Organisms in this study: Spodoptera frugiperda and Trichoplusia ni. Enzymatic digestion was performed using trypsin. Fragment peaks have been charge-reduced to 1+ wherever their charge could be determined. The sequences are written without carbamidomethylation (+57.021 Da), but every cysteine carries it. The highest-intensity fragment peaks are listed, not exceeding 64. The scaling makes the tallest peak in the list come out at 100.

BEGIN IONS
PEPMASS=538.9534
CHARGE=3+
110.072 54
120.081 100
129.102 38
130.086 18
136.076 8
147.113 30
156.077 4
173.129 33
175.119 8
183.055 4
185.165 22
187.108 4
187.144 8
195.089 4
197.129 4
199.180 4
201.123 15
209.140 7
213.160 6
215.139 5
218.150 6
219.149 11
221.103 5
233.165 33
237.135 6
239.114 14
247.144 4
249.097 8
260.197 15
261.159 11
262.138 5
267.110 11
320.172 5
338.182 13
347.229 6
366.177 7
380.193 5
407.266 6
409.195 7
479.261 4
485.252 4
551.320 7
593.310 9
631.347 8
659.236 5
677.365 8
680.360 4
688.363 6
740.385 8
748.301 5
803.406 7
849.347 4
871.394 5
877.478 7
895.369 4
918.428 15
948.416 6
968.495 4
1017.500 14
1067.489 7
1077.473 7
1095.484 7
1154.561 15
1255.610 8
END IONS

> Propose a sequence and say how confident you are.
LVEHLQNTEGFSLK
Assignment confidence: 0.99

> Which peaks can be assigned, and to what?
imm H: 110.072
imm F: 120.081
y1-H2O: 129.102
y1-NH3: 130.086
y1: 147.113
a2: 185.165
b2: 213.160
y2: 260.197
y3: 347.229
int VEH: 366.177
int EHL: 380.193
b4: 479.261
y5: 551.320
y6: 680.360

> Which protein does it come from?
ATP-dependent RNA helicase (LOC118276904, A0A9R0ERK2, Spodoptera frugiperda), residues 289 to 302 (shared; other genes: 1).

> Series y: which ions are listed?
y1, y2, y3, y5 and y6.